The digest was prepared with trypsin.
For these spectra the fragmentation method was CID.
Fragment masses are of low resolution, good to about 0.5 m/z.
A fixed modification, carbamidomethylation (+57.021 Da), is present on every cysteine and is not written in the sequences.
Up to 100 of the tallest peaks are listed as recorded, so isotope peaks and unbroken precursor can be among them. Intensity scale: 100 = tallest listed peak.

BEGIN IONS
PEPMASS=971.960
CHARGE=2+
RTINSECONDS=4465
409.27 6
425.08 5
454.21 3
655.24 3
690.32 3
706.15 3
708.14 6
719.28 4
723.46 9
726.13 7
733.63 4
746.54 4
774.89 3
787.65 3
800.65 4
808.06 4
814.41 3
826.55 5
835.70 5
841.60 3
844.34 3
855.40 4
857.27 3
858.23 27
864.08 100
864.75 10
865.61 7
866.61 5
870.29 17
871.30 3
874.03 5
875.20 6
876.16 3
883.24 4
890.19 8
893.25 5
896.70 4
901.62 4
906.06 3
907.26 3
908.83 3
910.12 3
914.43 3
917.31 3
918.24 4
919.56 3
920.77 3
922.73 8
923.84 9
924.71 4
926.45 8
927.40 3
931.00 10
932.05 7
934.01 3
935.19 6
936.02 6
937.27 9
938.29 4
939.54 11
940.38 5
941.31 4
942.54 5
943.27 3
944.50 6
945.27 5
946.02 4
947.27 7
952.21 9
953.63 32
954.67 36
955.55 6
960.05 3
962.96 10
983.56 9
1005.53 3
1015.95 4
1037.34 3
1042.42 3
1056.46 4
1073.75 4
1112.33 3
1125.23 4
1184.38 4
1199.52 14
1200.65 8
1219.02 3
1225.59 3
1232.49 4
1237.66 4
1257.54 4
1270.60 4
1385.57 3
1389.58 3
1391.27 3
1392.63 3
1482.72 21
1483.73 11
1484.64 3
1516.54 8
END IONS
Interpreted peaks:
| m/z | ion |
|---|---|
| 409.27 | y(3) |
| 723.46 | y(6) |
| 870.29 | y(7) |
| 983.56 | y(8) |
| 1199.52 | y(10) |
| 1270.60 | y(11) |
| 1482.72 | y(13) |
| 864.08 | y(15)^2 |
| 655.24 | b(6)-18 |
| 1516.54 | b(14)-18 |
| 962.96 | prec-18^2 |
| 871.30 | y(7) M+1 |
| 1200.65 | y(10) M+1 |
| 1483.73 | y(13) M+1 |
Putative peptide: ESPM[Oxidation]PDASELFTNVYVK 99%
Molecular formula: C86H131N19O30S
Monoisotopic mass: 1941.9030 Da
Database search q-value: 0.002
Order not shown by the fragments: E1-S2, P3-M4, P5-D6, S8-E9, T12-V14, Y15-K17